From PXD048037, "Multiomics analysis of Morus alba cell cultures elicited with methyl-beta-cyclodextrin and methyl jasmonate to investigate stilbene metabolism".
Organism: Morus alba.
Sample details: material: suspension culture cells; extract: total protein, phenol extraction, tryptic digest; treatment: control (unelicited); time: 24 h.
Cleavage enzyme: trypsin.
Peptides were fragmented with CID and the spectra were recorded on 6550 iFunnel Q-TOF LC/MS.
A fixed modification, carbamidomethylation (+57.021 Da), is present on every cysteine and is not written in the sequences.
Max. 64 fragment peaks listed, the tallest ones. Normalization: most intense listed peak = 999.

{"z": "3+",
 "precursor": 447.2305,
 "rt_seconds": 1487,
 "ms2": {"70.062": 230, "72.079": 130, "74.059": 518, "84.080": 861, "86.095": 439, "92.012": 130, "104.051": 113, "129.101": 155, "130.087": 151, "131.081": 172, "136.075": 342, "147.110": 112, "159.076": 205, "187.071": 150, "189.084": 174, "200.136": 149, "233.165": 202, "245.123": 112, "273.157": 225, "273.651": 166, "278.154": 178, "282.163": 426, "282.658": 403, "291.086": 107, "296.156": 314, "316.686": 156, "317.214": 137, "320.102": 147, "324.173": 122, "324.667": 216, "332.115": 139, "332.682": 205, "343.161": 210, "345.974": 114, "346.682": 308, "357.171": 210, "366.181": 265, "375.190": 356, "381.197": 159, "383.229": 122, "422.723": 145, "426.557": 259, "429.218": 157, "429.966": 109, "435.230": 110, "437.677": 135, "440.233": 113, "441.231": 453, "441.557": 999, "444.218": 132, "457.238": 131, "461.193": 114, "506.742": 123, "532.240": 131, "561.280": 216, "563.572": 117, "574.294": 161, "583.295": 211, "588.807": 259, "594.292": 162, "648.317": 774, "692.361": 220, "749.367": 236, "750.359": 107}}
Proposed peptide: YKEGLTSDEGIK
Est. probability: 99%
Precursor mass error: +2.2 ppm | Explained intensity: 57% | Backbone bonds with an ion: 6 of 11 | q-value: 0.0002 | From protein: Proteasome subunit beta (L484_017699, W9SWZ3)
Ion assignments: 74.059 -> y1^2 +K, 317.214 -> y3 +GI, 561.280 -> y5 +DE, 648.317 -> y6 +S, 324.667 -> y6^2, 749.367 -> y7 +T, 375.190 -> y7^2, 588.807 -> y11^2, 296.156 -> b5^2, 692.361 -> b6 +T, 346.682 -> b6^2, 129.101 -> y1-18, 130.087 -> y1-17, 366.181 -> y7-18^2, 422.723 -> y8-18^2, 574.294 -> b5-17, 381.197 -> b7-18^2, 532.240 -> b10-17^2, 441.231 -> precursor-18^3, 441.557 -> precursor-17^3, 159.076 -> int(EG-28), 187.071 -> int(EG), 189.084 -> int(TS), 84.080 -> immonium K-17, 86.095 -> immonium L/I, 136.075 -> immonium Y